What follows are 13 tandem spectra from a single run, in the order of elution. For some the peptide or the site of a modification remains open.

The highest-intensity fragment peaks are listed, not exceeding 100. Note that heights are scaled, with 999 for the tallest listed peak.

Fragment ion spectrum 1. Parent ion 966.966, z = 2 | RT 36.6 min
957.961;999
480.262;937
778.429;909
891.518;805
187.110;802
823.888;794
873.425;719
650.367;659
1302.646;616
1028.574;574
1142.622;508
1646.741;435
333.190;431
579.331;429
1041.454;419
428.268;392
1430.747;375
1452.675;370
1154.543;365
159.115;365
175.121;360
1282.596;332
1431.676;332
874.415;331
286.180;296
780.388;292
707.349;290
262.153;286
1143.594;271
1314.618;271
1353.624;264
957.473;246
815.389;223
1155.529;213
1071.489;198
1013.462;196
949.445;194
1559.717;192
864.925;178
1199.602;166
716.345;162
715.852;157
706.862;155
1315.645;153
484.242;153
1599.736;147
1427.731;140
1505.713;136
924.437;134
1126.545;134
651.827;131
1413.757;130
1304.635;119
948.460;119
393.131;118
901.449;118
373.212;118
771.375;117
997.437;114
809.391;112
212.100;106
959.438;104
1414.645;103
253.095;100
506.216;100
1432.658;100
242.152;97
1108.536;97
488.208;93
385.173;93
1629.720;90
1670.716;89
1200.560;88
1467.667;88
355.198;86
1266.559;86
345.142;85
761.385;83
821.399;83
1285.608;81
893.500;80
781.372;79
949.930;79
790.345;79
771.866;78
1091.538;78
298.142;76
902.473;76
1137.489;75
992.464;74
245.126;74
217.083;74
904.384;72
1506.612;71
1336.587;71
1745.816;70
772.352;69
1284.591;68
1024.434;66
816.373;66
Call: MC(cam)TLIDKFDEHDGPVR - 90%
Formula: C82H129N23O27S2 | Share of listed intensity explained: 14% | Precursor neutral mass: 1931.917 Da
Peak identities: 175.121 (y1), 393.131 (b3), 428.268 (y4), 488.208 (b4-H2O), 506.216 (b4), 809.391 (y7), 901.449 (y15++), 924.437 (y8), 957.961 (precursor-H2O++), 992.464 (b8-NH3), 1071.489 (y9), 1199.602 (y10), 1314.618 (y11), 1427.731 (y12)
Further peaks fit a co-eluting peptide: SVVSEQC(cam)NHLQAVFASR, 2+, precursor 966.49. Ions: 187.110 (b2), 262.153 (y2), 286.180 (b3), 333.190 (y3), 373.212 (b4), 480.262 (y4), 579.331 (y5), 650.367 (y6), 778.429 (y7), 790.345 (b7), 891.518 (y8), 1028.574 (y9), 1041.454 (b9), 1142.622 (y10), 1154.543 (b10), 1282.596 (b11), 1302.646 (y11)

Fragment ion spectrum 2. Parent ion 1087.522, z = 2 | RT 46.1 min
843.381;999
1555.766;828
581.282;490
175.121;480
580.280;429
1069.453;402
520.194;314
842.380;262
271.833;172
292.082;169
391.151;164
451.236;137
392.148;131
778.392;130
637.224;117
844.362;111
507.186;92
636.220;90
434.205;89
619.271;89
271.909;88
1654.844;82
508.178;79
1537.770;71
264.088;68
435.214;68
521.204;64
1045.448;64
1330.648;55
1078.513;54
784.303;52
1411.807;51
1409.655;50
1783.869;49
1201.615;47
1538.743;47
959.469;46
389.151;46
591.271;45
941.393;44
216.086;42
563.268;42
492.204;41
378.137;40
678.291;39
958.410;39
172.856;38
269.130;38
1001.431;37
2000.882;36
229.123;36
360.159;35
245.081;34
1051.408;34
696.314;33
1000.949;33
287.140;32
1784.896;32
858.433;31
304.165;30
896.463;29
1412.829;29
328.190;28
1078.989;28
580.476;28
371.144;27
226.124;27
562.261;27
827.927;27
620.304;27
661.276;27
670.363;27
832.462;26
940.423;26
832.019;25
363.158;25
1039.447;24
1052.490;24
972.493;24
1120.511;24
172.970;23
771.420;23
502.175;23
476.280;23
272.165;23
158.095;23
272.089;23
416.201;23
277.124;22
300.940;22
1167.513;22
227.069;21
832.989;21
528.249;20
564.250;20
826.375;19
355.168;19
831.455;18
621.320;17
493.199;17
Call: C(cam)MVEVPQELETSTGHSLEK - 99%
Formula: C90H148N24O34S2 | Share of listed intensity explained: 36% | Precursor neutral mass: 2173.029 Da
Peak identities: 264.088 (a2), 292.082 (b2), 328.190 (int(VEV)), 360.159 (int(MVE)), 363.158 (a3), 391.151 (b3), 476.280 (y4), 502.175 (b4-H2O), 520.194 (b4), 591.271 (a5), 619.271 (b5), 670.363 (y6), 771.420 (y7), 778.392 (y14++), 826.375 (b7-H2O), 827.927 (y15++), 844.362 (b7), 858.433 (y8), 959.469 (y9), 1069.453 (b9-NH3), 1078.513 (precursor-H2O++), 1078.989 (precursor-NH3++), 1201.615 (y11), 1330.648 (y12), 1537.770 (y14-H2O), 1538.743 (y14-NH3), 1555.766 (y14), 1654.844 (y15), 1783.869 (y16)

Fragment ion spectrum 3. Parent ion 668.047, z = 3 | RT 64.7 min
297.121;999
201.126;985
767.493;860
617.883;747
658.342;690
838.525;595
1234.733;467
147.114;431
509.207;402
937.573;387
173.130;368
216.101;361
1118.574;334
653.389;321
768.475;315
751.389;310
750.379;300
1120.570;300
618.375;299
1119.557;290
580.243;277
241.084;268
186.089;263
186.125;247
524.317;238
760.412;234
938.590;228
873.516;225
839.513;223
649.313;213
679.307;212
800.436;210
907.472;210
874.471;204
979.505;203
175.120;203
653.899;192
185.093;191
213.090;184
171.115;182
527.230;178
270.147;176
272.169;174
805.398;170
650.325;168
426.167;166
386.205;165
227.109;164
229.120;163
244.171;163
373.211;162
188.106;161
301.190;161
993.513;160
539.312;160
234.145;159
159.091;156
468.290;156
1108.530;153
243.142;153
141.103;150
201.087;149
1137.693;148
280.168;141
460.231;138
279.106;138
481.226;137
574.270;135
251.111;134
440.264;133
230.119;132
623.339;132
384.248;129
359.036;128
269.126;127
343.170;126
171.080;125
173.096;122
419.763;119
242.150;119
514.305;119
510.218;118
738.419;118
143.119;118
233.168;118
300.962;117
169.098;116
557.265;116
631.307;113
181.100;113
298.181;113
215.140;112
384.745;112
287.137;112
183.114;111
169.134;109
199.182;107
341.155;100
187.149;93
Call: (pyro)-QGQETAVAPSLVAPALNKPK - 90%
Formula: C89H148N24O28 | Share of listed intensity explained: 31% | Precursor neutral mass: 2001.119 Da
Peak identities: 147.114 (y1), 242.150 (int(AVA)), 244.171 (y2), 269.126 (a3), 279.106 (b3-H2O), 297.121 (b3), 384.248 (y7++), 419.763 (y8++), 426.167 (b4), 509.207 (b5-H2O), 580.243 (b6-H2O), 617.883 (y12++), 653.389 (y13++), 679.307 (b7-H2O), 767.493 (y7), 838.525 (y8), 937.573 (y9), 1137.693 (y11), 1234.733 (y12)

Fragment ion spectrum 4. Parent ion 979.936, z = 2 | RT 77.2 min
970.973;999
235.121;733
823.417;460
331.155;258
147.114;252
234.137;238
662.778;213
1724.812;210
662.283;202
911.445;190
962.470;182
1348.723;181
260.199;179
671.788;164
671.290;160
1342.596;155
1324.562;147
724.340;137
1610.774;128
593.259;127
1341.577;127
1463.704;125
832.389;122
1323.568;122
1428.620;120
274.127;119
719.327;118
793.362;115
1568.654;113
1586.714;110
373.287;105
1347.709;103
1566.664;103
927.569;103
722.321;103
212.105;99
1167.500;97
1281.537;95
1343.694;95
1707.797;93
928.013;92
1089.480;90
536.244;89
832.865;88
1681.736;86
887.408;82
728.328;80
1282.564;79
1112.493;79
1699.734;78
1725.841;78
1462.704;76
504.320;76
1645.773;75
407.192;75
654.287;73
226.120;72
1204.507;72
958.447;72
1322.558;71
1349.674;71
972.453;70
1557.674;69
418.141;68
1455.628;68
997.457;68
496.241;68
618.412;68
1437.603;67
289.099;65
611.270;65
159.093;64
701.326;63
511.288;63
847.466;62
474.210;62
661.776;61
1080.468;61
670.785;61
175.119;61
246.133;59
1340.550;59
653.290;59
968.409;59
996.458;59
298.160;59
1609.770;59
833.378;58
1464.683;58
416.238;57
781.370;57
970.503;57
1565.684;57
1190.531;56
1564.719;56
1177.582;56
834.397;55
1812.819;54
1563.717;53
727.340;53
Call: IC(cam)QEFNSTWAWEMEK - 90%
Formula: C87H123N21O27S2 | Share of listed intensity explained: 11% | Precursor neutral mass: 1957.857 Da
Peak identities: 147.114 (y1), 159.093 (imm. W), 274.127 (b2), 407.192 (y3), 536.244 (y4), 722.321 (y5), 793.362 (y6), 1080.468 (y8), 1167.500 (y9), 1281.537 (y10), 1428.620 (y11), 1557.674 (y12)

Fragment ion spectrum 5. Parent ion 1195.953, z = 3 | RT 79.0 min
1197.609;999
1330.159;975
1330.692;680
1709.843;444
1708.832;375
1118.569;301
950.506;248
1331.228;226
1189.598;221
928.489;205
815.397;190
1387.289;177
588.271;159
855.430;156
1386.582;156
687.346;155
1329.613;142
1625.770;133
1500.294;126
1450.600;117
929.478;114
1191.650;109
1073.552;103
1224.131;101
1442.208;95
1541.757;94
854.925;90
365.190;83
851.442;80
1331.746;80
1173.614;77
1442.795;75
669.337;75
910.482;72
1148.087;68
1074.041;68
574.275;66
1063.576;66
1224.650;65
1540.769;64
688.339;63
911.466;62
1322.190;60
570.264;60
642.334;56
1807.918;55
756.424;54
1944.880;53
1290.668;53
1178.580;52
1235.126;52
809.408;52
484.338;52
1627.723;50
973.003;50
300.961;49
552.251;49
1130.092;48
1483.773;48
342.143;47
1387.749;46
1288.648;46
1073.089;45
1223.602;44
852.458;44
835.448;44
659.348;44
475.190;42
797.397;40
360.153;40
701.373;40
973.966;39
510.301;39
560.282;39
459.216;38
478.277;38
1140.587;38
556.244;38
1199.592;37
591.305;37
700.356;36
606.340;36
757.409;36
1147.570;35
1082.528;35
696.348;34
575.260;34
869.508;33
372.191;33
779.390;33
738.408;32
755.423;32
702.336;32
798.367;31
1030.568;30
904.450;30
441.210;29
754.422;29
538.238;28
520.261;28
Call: LDSSGGAVQLPDTSISIHVPEGHVAPGETQQISMK - 90%
Formula: C153H249N43O54S | Share of listed intensity explained: 30% | Precursor neutral mass: 3584.837 Da
Peak identities: 365.190 (y3), 478.277 (y4), 570.264 (b7-H2O), 588.271 (b7), 606.340 (y5), 669.337 (b8-H2O), 687.346 (b8), 797.397 (y15-H2O++), 798.367 (b9-NH3), 815.397 (b9), 835.448 (y7), 854.925 (y16++), 855.430 (y16++ isotope), 904.450 (y17++), 910.482 (b10-H2O), 911.466 (b10-NH3), 928.489 (b10), 973.003 (y18++), 1118.569 (y10), 1140.587 (b23-H2O++), 1189.598 (y11), 1223.602 (y23++), 1288.648 (y12), 1708.832 (y16), 1709.843 (y16 isotope), 1807.918 (y17)

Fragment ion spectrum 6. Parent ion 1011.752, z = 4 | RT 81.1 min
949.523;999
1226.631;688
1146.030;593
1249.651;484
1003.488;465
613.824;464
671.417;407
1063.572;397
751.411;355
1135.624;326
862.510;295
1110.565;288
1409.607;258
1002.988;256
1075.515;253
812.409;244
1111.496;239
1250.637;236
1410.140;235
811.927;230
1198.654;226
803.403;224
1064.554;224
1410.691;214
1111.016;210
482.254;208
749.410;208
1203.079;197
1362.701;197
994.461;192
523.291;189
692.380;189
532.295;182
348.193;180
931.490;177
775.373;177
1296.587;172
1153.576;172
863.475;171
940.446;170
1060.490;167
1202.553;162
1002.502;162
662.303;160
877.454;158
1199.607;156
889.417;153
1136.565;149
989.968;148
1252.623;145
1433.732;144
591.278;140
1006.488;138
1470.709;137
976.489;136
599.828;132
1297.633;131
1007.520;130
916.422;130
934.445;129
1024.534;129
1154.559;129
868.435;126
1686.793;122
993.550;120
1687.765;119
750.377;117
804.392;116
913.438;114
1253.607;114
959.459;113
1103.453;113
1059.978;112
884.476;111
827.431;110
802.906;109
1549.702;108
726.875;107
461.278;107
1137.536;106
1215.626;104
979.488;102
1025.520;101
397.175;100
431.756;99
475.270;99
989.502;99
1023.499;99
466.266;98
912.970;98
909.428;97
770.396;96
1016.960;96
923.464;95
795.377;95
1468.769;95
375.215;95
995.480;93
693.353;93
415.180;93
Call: RHSTPIGISNYPESTIATSDVMSESMVETHDPILGSGK - 99%
Formula: C171H275N47O62S2 | Share of listed intensity explained: 38% | Precursor neutral mass: 4042.979 Da
Peak identities: 348.193 (y4), 431.756 (b8++), 461.278 (y5), 466.266 (b9-H2O++), 475.270 (b9++), 482.254 (b4), 532.295 (b10++), 613.824 (b11++), 671.417 (y7), 692.380 (b6), 726.875 (b13++), 749.410 (b7), 770.396 (b14++), 868.435 (b16-H2O++), 877.454 (b16++), 909.428 (y17++), 912.970 (b17++), 949.523 (b9), 994.461 (y28+++), 1007.520 (y10-NH3), 1024.534 (y10), 1059.978 (y20++), 1063.572 (b10), 1136.565 (y11-NH3), 1137.536 (y22-NH3++), 1146.030 (y22++), 1153.576 (y11), 1202.553 (y23++), 1226.631 (b11), 1296.587 (y25++), 1470.709 (y14), 1686.793 (y16)

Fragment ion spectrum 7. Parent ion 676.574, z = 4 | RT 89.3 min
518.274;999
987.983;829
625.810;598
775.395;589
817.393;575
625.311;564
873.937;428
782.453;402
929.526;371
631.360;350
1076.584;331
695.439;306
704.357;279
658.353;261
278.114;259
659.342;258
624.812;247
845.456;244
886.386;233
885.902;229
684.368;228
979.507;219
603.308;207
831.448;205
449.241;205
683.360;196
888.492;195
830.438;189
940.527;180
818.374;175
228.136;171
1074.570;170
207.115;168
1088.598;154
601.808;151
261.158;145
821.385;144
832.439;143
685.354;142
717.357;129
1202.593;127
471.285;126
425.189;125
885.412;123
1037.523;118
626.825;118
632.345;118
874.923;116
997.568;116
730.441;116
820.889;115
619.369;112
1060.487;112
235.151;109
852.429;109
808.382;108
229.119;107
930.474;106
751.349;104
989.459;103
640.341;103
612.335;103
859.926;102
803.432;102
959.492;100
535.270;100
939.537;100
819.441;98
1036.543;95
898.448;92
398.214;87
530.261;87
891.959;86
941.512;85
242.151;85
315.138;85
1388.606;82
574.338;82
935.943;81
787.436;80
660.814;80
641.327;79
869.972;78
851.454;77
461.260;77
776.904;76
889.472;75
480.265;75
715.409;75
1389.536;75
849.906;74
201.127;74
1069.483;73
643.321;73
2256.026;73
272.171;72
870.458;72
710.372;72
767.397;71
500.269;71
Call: FSC(cam)FFHYAVDNLGADAIATGHYAR - 90%
Formula: C123H171N33O35S | Share of listed intensity explained: 14% | Precursor neutral mass: 2702.267 Da
Peak identities: 207.115 (a2), 480.265 (y9++), 601.808 (y12++), 603.308 (y5), 658.353 (y13++), 704.357 (y6), 751.349 (b12++), 775.395 (y7), 870.458 (y8-H2O), 888.492 (y8), 930.474 (y18-H2O++), 941.512 (y9-H2O), 1202.593 (y12), 1388.606 (b11)

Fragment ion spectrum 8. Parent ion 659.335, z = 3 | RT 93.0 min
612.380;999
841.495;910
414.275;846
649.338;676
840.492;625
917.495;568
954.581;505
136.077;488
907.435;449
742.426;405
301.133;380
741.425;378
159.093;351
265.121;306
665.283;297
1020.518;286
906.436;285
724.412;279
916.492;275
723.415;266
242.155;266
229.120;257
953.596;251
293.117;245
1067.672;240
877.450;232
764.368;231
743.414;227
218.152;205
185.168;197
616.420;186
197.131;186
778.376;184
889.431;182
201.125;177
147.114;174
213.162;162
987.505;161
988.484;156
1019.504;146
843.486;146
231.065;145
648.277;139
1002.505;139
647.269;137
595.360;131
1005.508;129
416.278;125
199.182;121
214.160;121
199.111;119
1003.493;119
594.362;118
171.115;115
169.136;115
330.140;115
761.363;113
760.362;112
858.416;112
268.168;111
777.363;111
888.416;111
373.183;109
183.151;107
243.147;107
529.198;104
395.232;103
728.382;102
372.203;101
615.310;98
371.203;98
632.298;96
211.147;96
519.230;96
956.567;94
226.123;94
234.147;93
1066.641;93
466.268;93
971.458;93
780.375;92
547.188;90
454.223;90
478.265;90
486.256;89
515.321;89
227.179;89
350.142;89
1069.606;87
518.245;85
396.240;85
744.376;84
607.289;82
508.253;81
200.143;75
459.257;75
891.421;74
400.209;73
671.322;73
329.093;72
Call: DDVAQTDLLQIDPNFGSK - 90%
Formula: C85H134N22O32 | Share of listed intensity explained: 10% | Precursor neutral mass: 1974.983 Da
Peak identities: 147.114 (y1), 231.065 (b2), 234.147 (y2), 649.338 (y6), 764.368 (y7), 877.450 (y8), 987.505 (y9-H2O), 988.484 (y9-NH3), 1005.508 (y9)

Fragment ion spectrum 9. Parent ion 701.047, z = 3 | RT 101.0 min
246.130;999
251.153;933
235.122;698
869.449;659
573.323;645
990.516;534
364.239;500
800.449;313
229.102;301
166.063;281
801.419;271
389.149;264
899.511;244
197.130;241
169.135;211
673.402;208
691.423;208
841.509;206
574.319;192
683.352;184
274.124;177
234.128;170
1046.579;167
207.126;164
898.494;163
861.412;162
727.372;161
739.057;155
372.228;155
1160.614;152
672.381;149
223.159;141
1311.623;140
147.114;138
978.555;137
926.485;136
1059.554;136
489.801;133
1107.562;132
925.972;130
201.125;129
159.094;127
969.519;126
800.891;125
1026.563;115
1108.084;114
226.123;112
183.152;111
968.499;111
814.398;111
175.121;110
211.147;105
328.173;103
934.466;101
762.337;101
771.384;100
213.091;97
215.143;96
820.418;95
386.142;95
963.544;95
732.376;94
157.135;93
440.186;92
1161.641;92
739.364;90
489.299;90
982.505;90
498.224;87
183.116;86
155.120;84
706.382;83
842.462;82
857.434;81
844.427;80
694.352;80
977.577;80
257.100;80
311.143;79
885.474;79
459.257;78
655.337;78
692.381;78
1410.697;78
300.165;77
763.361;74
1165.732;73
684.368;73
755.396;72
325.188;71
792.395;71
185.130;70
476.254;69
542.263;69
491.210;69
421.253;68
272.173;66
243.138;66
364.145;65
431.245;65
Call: LHIPVMVDEVVHC(cam)LSPQK - 99%
Formula: C93H153N25O26S2 | Share of listed intensity explained: 21% | Precursor neutral mass: 2100.119 Da
Peak identities: 147.114 (y1), 223.159 (a2), 251.153 (b2), 364.239 (b3), 372.228 (y3), 459.257 (y4), 673.402 (b6-H2O), 732.376 (y6), 771.384 (y13++), 869.449 (y15++), 925.972 (y16++), 968.499 (y8), 1311.623 (y11), 1410.697 (y12)

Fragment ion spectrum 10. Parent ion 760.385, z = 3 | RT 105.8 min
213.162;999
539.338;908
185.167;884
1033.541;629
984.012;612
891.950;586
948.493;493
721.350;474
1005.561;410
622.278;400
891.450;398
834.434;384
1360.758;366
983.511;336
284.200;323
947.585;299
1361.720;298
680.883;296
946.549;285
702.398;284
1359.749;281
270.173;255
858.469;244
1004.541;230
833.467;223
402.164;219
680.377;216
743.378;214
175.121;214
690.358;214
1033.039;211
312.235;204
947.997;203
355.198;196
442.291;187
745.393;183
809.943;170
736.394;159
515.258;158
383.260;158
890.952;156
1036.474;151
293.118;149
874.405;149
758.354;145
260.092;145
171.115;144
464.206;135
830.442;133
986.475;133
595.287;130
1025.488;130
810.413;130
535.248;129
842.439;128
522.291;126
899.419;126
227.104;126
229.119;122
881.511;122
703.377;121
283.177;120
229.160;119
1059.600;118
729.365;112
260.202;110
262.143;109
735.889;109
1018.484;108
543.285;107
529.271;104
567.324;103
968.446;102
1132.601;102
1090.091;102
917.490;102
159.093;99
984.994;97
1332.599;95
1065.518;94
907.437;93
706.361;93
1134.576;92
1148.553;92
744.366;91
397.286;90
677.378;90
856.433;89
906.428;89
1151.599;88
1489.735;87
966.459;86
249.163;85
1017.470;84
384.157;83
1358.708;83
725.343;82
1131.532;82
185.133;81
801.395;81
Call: LGISDVAWSSDSNLLVSASDDK - 90%
Formula: C97H155N25O38 | Share of listed intensity explained: 13% | Precursor neutral mass: 2278.133 Da
Peak identities: 159.093 (imm. W), 171.115 (b2), 262.143 (y2), 284.200 (b3), 464.206 (y4), 535.248 (y5), 567.324 (b6-H2O), 622.278 (y6), 721.350 (y7), 834.434 (y8), 842.439 (b8), 1131.532 (b11), 1332.599 (b13)

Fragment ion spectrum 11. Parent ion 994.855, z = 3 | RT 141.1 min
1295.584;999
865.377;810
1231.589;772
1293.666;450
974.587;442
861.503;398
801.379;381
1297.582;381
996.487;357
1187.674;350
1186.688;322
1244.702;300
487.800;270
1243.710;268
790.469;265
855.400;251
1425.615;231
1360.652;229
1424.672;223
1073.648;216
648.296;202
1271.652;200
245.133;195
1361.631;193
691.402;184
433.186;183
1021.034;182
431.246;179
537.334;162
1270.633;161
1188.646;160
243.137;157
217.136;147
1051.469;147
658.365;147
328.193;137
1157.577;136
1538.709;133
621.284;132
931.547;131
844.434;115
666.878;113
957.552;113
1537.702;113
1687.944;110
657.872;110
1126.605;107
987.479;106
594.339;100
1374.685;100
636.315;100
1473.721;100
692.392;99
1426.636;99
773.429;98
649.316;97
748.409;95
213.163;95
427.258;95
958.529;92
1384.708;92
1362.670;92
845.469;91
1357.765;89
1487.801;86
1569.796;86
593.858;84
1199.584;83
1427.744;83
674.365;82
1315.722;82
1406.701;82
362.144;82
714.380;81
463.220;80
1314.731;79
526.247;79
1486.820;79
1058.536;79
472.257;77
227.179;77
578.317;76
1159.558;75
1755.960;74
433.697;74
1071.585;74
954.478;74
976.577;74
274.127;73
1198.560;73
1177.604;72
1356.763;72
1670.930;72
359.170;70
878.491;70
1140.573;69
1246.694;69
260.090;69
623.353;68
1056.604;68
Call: QAHQLLVALVGDSLLEPFWPM(ox)GTGC(cam)AR - 90%
Formula: C133H208N36O38S2 | Share of listed intensity explained: 45% | Precursor neutral mass: 2981.543 Da
Peak identities: 260.090 (int(GDS)), 433.186 (y8++), 463.220 (y4), 487.800 (b9++), 537.334 (b10++), 578.317 (b5), 621.284 (y6), 623.353 (b12++), 648.296 (y11++), 657.872 (b13-H2O++), 658.365 (b13-NH3++), 666.878 (b13++), 674.365 (b6-NH3), 691.402 (b6), 773.429 (b7-NH3), 790.469 (b7), 801.379 (y8-CH4SO), 861.503 (b8), 865.377 (y8), 957.552 (b9-NH3), 974.587 (b9), 1051.469 (y9), 1073.648 (b10), 1231.589 (y11-CH4SO), 1295.584 (y11), 1314.731 (b13-H2O), 1315.722 (b13-NH3), 1427.744 (y26++), 1473.721 (y13-CH4SO), 1537.702 (y13), 1538.709 (y13 isotope), 1670.930 (b16-NH3), 1687.944 (b16)

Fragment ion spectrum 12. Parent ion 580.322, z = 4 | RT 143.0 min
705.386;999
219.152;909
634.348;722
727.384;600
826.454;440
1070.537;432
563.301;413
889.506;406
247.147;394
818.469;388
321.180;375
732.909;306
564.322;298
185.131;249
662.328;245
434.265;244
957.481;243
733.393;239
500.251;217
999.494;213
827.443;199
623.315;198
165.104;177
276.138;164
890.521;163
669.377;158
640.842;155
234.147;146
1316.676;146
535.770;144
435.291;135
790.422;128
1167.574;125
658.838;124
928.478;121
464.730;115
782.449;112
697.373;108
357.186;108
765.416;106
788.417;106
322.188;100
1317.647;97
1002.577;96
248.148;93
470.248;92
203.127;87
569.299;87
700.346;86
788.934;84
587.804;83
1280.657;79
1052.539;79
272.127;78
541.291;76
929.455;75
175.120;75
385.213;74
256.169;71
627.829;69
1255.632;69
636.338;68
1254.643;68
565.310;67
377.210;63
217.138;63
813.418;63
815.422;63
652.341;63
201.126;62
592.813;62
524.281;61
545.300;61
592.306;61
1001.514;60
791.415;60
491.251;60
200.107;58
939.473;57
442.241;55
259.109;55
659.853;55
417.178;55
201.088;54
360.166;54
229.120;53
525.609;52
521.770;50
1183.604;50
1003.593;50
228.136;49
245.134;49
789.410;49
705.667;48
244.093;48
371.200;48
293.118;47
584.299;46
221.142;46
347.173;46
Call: VFPDKEVMLDAALALAAEISSK - 99%
Formula: C104H172N24O33S | Share of listed intensity explained: 46% | Precursor neutral mass: 2317.259 Da
Peak identities: 185.131 (int(AL)), 201.088 (int(AE)), 201.126 (int(IS)), 217.138 (int(ML-CO)), 219.152 (a2), 229.120 (int(EV)), 234.147 (y2), 245.134 (int(ML)), 247.147 (b2), 256.169 (int(AAL)), 272.127 (int(AAE)), 321.180 (y3), 385.213 (int(LAAE)), 434.265 (y4), 521.770 (b9-NH3++), 545.300 (y5-H2O), 563.301 (y5), 564.322 (y12-NH3++), 569.299 (int(PDKEV)), 587.804 (b10++), 623.315 (b11++), 634.348 (y6), 658.838 (b12++), 705.386 (y7), 818.469 (y8), 889.506 (y9), 928.478 (b8-H2O), 929.455 (b8-NH3), 1316.676 (b12)

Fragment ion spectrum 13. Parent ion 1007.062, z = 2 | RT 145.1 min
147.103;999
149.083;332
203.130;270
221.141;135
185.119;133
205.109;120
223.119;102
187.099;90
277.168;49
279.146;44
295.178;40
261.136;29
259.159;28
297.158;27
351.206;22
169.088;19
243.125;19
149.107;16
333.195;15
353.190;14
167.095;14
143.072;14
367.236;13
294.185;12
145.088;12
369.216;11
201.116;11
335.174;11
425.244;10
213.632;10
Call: ITLDAQDVLAHLVQMAFK - 60%; alternatively other - 40%
Precursor neutral mass: 2012.109 Da
Peak identities: 294.185 (y2), 425.244 (b4-H2O)

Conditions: Sample species: Homo sapiens. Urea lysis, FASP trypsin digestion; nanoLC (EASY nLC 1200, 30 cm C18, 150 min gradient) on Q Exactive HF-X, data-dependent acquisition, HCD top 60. Recorded for this sample: strain: HK-2; material: cells. Digestion of the proteins employed trypsin. Dissociation method: HCD.